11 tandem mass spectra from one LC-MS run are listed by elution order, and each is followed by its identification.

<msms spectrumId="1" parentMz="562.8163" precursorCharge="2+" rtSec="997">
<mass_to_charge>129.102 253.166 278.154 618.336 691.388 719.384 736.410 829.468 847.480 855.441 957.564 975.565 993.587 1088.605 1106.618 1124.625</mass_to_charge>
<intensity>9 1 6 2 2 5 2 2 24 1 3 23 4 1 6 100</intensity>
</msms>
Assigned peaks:
1124.625,prec
847.480,b7
975.565,b8
278.154,y2
719.384,b6
957.564,b8-H2O
618.336,b5
691.388,a6
829.468,b7-H2O
855.441,y7
253.166,b2-NH3
Peptide: IRYGQTKKM
Confidence: very strong, 99%
Next best: none in contention
PTMs: none
Intensity explained: 88%
Order not shown by the fragments: I1-R2, Y3-Q5

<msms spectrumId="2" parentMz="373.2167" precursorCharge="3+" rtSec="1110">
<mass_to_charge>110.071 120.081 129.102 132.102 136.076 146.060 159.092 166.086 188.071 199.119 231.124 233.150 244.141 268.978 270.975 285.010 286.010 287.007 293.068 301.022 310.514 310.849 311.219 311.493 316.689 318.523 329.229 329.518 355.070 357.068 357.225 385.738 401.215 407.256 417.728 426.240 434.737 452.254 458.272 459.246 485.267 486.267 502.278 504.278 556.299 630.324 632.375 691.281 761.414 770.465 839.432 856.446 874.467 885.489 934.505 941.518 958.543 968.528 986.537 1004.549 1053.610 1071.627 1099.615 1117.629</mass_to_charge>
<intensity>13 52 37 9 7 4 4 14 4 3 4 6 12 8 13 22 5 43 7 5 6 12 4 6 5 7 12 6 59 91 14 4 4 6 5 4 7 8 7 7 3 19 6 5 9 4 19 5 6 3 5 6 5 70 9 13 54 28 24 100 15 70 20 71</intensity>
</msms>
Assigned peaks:
1117.629,prec
885.489,b7
958.543,a8
968.528,b8-H2O
986.537,b8
486.267,b4
632.375,y5
357.225,b3
329.229,a3
244.141,b2
132.102,y1
434.737,b7-NH3++
458.272,a4
761.414,y6
233.150,y2
504.278,y4
316.689,y5++
385.738,b6++
770.465,b6
Peptide: RSIEKRDTL
Confidence: very strong, 99%
Next best: none in contention
PTMs: none
Intensity explained: 34%
Order not shown by the fragments: R1-S2

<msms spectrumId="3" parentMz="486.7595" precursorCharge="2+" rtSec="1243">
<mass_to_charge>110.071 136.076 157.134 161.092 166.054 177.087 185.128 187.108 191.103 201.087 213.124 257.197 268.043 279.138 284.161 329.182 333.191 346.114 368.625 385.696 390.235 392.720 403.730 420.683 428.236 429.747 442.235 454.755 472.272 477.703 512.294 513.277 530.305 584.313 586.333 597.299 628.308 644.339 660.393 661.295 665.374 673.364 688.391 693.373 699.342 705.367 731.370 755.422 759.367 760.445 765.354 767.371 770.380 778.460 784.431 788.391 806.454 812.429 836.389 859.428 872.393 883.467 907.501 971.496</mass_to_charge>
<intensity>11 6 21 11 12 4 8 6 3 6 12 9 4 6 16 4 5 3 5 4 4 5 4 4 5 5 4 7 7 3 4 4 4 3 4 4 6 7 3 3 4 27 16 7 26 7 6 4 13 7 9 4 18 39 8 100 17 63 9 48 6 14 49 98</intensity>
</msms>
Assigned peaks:
788.391,y8
812.429,b8
859.428,y9
673.364,y7
157.134,a2
770.380,y8-H2O
883.467,b9
161.092,y2
784.431,a8
185.128,b2
644.339,b6
385.696,y8-H2O++
442.235,b9++
329.182,y4
586.333,y6
Peptide: LADSRTPAAA
Confidence: very strong, 99%
Next best: none in contention
PTMs: none
Intensity explained: 40%
Order not shown by the fragments: R5-T6, P7-A8

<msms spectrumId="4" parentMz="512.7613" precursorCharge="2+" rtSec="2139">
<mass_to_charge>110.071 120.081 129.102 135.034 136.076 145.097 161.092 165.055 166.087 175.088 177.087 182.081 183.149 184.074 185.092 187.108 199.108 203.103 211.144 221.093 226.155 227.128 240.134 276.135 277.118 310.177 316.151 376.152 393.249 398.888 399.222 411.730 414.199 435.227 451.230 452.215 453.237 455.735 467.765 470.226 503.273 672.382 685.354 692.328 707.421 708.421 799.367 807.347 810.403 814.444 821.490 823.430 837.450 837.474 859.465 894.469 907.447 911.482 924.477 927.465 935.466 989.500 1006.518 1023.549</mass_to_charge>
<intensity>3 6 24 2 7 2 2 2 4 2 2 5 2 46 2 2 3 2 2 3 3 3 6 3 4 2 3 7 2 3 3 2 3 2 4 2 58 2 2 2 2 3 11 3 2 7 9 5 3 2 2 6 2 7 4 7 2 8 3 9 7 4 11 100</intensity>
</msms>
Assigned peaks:
799.367,y7
927.465,y8
935.466,b8
136.076,immonium Y
226.155,b2
161.092,y2
Peptide: PKDYKTMAA
Confidence: strong, 90%
Next best: none in contention
PTMs: none
Intensity explained: 8%
Order not shown by the fragments: D3-M7

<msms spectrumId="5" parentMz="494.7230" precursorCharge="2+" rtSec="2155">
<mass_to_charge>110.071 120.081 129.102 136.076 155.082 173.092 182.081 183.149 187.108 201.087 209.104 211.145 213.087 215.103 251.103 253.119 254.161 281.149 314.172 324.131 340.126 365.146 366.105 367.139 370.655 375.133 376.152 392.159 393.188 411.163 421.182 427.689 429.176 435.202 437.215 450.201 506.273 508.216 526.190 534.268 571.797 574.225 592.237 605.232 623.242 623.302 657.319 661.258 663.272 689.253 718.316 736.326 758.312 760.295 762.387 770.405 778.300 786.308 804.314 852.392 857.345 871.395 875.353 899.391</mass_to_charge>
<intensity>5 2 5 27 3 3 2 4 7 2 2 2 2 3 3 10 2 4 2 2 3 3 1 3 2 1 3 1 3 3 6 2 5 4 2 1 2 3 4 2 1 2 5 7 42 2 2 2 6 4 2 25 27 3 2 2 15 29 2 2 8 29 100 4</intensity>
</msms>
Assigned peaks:
875.353,y8
623.242,int. PDAHSD
871.395,a8
136.076,immonium Y
736.326,b7
778.300,y7
253.119,y2
857.345,y8-H2O
663.272,y6
421.182,int. PDAH
592.237,y5
429.176,y8-H2O++
110.071,immonium H
183.149,a2
899.391,b8
508.216,int. PDAHS
411.163,int. DAHS
340.126,int. HSD
760.295,y7-H2O
574.225,y5-H2O
324.131,int. DAH
211.145,b2
718.316,b7-H2O
213.087,int. PD
534.268,b5
209.104,int. AH
506.273,a5
450.201,b8++
Peptide: LPDAHSDYA
Confidence: very strong, 99%
Next best: none in contention
PTMs: none
Intensity explained: 68%
Order not shown by the fragments: S6-D7

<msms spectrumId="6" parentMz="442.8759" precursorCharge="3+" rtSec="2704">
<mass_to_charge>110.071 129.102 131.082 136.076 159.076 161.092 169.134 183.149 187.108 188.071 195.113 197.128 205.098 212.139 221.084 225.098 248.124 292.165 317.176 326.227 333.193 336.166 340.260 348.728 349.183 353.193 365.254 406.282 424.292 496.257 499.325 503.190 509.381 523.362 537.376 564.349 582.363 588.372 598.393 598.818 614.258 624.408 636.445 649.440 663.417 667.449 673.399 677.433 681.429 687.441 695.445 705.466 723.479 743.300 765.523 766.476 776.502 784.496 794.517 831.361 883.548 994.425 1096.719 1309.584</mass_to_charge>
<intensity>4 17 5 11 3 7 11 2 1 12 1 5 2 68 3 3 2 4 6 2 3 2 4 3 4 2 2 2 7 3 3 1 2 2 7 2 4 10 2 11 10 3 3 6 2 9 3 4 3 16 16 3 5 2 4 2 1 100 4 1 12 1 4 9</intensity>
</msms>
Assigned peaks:
136.076,immonium Y
614.258,b5-NH3
110.071,immonium H
333.193,y2
496.257,y3
205.098,y1
743.300,b6-NH3
336.166,b3-NH3
353.193,b3
994.425,b8
831.361,b7
Peptide: KSHYDEAYKW
Confidence: strong, 90%
Next best: none in contention
PTMs: none
Intensity explained: 9%
Order not shown by the fragments: K1-H3, Y4-A7
Probably mixed in: VPKVVISAA [z=2] - y2 161.092, b2 197.128, y3 248.124, b4 424.292, b5 523.362, b6 636.445, y7 687.441, b7 723.479, y8 784.496, b8 794.517

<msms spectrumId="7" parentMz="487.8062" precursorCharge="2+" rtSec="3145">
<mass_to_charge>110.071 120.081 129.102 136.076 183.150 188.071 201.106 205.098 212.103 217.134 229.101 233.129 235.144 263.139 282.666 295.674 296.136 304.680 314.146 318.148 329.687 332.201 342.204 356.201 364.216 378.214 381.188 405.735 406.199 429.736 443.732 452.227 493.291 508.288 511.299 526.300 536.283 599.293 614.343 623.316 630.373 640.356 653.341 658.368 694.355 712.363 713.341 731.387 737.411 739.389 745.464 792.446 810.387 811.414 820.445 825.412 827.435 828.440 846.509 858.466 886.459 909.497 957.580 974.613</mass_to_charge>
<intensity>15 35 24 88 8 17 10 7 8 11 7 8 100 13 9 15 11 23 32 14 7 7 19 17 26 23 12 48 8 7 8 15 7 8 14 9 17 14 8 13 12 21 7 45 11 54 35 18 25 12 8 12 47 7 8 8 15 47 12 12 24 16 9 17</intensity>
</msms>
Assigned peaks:
235.144,b5-NH3++
120.081,immonium F
846.509,y8
745.464,y7
Peptide: KTAGKPILF
Confidence: strong, 90%
Next best: none in contention
PTMs: none
Intensity explained: 13%
Order not shown by the fragments: A3-F9
Probably mixed in: YPNFAGPHA [z=2] - y4 381.188, y5 452.227, y6 599.293, y7 713.341, y8 810.387

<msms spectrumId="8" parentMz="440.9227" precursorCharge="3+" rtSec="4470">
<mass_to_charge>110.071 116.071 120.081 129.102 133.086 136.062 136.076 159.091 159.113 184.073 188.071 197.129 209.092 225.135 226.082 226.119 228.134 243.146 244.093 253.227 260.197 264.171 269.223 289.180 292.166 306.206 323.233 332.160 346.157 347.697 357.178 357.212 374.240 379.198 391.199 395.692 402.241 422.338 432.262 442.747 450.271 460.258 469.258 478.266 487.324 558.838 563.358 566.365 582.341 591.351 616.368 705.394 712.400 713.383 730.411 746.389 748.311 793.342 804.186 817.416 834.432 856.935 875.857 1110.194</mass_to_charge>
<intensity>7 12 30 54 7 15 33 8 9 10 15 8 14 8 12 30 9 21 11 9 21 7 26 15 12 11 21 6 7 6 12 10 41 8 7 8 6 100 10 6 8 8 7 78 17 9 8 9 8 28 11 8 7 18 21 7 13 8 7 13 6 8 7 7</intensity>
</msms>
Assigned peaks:
478.266,b4
374.240,y3
136.076,immonium Y
591.351,b5
730.411,y6
260.197,y2
713.383,y6-NH3
487.324,y4
817.416,b7-NH3
357.178,int. INE
292.166,b2
616.368,y5
357.212,y3-NH3
450.271,a4
563.358,a5
379.198,b3
705.394,b6
460.258,b4-H2O
712.400,y6-H2O
264.171,a2
834.432,b7
Peptide: KYSVINEINKI
Confidence: very strong, 99%
Next best: none in contention
PTMs: none
Intensity explained: 38%
Order not shown by the fragments: K1-Y2, K10-I11

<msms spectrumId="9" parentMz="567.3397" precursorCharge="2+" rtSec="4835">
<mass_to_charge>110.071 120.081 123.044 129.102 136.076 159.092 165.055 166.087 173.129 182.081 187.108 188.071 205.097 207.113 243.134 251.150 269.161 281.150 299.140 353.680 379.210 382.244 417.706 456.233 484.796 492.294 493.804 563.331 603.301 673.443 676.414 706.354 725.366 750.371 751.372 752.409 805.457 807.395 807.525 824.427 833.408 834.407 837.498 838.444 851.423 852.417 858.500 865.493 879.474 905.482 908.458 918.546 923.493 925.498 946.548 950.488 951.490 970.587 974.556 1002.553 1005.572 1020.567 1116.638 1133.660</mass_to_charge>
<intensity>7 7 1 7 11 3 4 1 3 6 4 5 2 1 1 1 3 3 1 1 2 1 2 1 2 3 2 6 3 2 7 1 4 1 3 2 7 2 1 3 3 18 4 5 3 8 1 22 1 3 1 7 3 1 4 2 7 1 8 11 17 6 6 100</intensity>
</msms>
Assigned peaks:
1005.572,y9
805.457,y7
120.081,immonium F
676.414,y6
918.546,y8
563.331,y5
492.294,y4
484.796,b9++
379.210,y3
166.087,y1
Peptide: KSLELAIGRF
Confidence: very strong, 99%
Next best: none in contention
PTMs: none
Intensity explained: 16%
Order not shown by the fragments: G8-R9
Probably mixed in: NRGQFFTVY [z=2] - y1 182.081, y2 281.150, b4 456.233, b5 603.301, b6 750.371, b8 950.488

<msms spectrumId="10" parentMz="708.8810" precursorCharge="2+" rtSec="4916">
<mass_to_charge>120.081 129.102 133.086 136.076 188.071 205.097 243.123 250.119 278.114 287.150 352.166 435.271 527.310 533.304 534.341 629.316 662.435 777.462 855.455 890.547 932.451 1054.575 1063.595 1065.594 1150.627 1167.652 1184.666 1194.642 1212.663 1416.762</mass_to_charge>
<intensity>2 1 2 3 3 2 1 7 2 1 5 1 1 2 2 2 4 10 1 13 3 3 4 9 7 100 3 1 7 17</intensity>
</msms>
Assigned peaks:
1065.594,b10
1212.663,b11
352.166,y2
1184.666,a11
932.451,y8
120.081,immonium F
205.097,y1
533.304,b10++
855.455,b8
1194.642,b11-H2O
Peptide: KVKEPGESPIFW
Confidence: strong, 90%
Next best: none in contention
PTMs: none
Intensity explained: 16%
Order not shown by the fragments: K1-E4, P5-S8, P9-I10

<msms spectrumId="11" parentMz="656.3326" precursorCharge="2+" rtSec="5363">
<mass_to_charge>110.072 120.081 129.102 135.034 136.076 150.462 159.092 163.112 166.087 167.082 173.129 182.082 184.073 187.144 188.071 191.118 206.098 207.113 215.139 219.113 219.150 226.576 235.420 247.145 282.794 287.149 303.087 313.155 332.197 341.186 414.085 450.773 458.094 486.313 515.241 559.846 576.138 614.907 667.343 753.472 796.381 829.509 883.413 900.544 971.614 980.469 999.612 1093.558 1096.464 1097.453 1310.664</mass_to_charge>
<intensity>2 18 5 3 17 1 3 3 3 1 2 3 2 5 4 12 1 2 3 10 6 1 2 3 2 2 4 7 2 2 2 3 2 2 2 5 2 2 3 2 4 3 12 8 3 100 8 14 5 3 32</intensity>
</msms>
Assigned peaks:
980.469,y8
120.081,immonium F
136.076,immonium Y
1093.558,y9
883.413,y7
191.118,a2
219.113,b2
796.381,y6
182.082,y1
667.343,y5
332.197,b3
Peptide: FALPSELERSY
Confidence: very strong, 99%
Next best: none in contention
PTMs: none
Intensity explained: 56%
Order not shown by the fragments: F1-A2, L7-S10

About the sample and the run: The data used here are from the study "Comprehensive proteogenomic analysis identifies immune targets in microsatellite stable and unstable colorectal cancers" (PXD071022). Derived from Homo sapiens. Sample details: material: primary tumor tissue (colon); clinical group: colorectal adenocarcinoma; extract: HLA class I peptides (W6/32 immunoprecipitation). These are peptides measured without any protease digest. The spectra were recorded on Orbitrap Ascend.